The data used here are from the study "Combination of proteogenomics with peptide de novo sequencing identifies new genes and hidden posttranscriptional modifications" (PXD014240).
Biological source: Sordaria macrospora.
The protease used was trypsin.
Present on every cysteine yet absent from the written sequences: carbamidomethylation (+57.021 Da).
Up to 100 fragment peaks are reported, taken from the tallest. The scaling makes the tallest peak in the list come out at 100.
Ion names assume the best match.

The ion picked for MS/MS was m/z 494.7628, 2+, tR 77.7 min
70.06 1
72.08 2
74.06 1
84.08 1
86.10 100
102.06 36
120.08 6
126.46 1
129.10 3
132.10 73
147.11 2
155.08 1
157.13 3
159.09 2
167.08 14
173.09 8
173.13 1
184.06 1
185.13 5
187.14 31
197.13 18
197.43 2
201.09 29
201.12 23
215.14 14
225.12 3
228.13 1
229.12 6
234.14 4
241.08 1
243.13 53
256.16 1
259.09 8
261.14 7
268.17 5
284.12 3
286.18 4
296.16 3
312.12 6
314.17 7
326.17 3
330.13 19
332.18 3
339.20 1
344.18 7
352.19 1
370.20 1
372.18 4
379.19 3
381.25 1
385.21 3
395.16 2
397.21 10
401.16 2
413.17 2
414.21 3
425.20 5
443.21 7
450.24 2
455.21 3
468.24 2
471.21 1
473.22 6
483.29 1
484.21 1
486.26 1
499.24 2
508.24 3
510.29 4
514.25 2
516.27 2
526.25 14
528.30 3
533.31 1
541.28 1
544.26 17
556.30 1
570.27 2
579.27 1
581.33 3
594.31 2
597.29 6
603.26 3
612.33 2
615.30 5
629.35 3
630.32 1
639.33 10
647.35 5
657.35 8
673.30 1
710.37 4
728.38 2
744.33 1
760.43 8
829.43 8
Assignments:
y1 +L: 132.10
y2 +E: 261.14
y3 +A: 332.18
b2 +TL: 215.14
b3 +E: 344.18
b4 +E: 473.22
b5 +A: 544.26
b6 +L: 657.35
b7 +A: 728.38
y2-H2O: 243.13
y3-H2O: 314.17
b2-H2O: 197.13
b3-H2O: 326.17
b4-H2O: 455.21
b5-H2O: 526.25
b6-H2O: 639.33
b7-H2O: 710.37
a1: 74.06
a2: 187.14
a5: 516.27
a6: 629.35
internal-AL-CO: 157.13
internal-EA-CO: 173.09
internal-AL: 185.13
internal-EA: 201.09
internal-EE-H2O: 241.08
internal-ALA: 256.16
internal-EE: 259.09
internal-EEA-H2O: 312.12
internal-EEA: 330.13
internal-LEE: 372.18
internal-EALA: 385.21
internal-LEEA: 443.21
immonium L/I: 86.10
immonium E: 102.06
Proposed sequence: TLEEALAEL 99%
Mass error: -1.4 ppm
Explained intensity: 73%
Backbone bonds with an ion: 7 of 8
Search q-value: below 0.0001
From protein: Phosphoribosylaminoimidazole-succinocarboxamide synthase (SMACR_02892, A0A8S8ZIL8)
Residues: 299-307
Species: Sordaria macrospora
Stretches of unproven order: T1-L2